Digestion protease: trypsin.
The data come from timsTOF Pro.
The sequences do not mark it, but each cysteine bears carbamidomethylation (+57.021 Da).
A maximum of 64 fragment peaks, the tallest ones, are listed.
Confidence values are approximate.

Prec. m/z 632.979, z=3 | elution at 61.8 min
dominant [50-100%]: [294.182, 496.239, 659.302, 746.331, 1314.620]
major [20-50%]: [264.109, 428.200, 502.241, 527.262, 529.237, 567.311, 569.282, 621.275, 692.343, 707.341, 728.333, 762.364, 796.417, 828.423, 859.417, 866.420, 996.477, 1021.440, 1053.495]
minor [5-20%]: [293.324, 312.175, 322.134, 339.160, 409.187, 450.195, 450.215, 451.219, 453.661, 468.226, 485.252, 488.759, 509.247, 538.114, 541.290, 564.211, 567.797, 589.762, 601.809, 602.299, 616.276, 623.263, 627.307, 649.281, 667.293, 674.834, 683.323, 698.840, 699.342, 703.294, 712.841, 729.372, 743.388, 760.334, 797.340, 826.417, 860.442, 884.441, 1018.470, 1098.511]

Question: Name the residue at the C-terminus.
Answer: Lysine, K.

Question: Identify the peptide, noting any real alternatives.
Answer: QNIQVFNGHLSYSDFK
Certainty: 0.99
Other contenders: none

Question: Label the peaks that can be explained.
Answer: 294.182 (y2), 496.239 (y4), 659.302 (y5), 746.331 (y6), 859.417 (y7), 996.477 (y8), 1053.495 (y9), 1314.620 (y11), 707.341 (y12²⁺), 762.364 (y13-H2O²⁺), 339.160 (b3-NH3), 826.417 (b7-H2O), 692.343 (b12-H2O²⁺), 627.307 (parent-NH3³⁺), 451.219 (int LSYS)

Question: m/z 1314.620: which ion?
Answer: Ion: y11. m/z: 1314.620. Corresponds to the last 11 residues (FNGHLSYSDFK), charge 1+.

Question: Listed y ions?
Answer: y2, y4, y5, y6, y7, y8, y9, y11 and y12.

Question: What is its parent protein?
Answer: Vitellogenin 3, phosvitinless isoform X1 (vtg3, A0A1S3T3I9, Salmo salar), residues 695 to 710; the same sequence is also encoded elsewhere (other genes: 1).